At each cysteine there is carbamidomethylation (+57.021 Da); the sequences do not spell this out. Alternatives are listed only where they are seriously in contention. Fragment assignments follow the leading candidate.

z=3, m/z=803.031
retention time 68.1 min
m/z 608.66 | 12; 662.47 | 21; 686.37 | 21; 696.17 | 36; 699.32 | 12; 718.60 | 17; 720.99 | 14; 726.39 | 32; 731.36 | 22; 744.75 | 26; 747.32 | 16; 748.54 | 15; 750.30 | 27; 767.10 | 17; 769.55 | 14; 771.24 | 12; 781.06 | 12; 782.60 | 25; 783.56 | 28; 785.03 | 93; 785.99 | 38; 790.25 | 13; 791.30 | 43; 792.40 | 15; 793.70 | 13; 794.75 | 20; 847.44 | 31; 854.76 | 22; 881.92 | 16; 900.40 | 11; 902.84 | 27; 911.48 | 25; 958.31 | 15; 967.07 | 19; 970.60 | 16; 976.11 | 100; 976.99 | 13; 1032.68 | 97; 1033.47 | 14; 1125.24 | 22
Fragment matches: 726.39 y13^2, 847.44 y15^2 +EI, 911.48 y16^2 +Q, 976.11 y17^2 +E, 1032.68 y18^2 +L, 1125.24 y20^2 +GQ
ID: SAGQLEQEIEDMGGHLN[Deamidated]AYTSR, probability 0.70; alternatively something unlisted, probability 0.30
Precursor neutral mass: 2406.071 Da

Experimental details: The proteins were cleaved with trypsin. Fragmentation was done with CID. Fragment m/z values are accurate only to about 0.5.